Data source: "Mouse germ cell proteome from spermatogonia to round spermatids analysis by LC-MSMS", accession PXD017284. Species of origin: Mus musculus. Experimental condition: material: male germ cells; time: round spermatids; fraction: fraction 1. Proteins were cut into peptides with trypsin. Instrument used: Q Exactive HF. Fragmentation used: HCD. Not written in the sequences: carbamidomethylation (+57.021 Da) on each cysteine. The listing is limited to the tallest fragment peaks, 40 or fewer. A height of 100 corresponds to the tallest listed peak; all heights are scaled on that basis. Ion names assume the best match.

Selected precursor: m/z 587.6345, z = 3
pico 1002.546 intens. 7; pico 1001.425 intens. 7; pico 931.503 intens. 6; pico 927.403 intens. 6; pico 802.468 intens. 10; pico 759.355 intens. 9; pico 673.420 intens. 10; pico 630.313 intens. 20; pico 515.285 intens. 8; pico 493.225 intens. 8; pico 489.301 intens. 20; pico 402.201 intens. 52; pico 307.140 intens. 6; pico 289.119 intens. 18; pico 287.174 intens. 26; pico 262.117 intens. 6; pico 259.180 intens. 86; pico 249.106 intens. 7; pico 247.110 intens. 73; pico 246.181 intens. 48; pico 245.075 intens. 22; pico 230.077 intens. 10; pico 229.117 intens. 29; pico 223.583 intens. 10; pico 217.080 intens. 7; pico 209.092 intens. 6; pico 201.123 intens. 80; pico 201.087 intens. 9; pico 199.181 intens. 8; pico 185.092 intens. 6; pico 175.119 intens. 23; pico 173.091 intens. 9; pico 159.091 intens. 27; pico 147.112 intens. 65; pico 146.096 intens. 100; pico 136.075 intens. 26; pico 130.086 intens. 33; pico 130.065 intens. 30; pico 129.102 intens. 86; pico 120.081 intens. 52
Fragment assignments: 147.112 y1; 246.181 y2; 489.301 y4; 673.420 y6; 802.468 y7; 931.503 y8; 1002.546 y9; 287.174 b2; 402.201 b3; 515.285 b4; 630.313 b5; 759.355 b6; 129.102 y1-H2O; 130.086 y1-NH3; 259.180 a2; 173.091 int(EA-CO); 201.087 int(EA); 201.123 int(DI-CO); 217.080 int(DE-CO); 229.117 int(DI); 245.075 int(DE); 120.081 imm F
Top hit: [Delta:H(2)C(2)]-IFDIDEAEEAIKDVK
P(correct): 90%
Calculated mass: 1759.8880 Da
Intensity explained: 65%
Order not fixed by the main ion series: I1-F2, A10-I11, K12-D13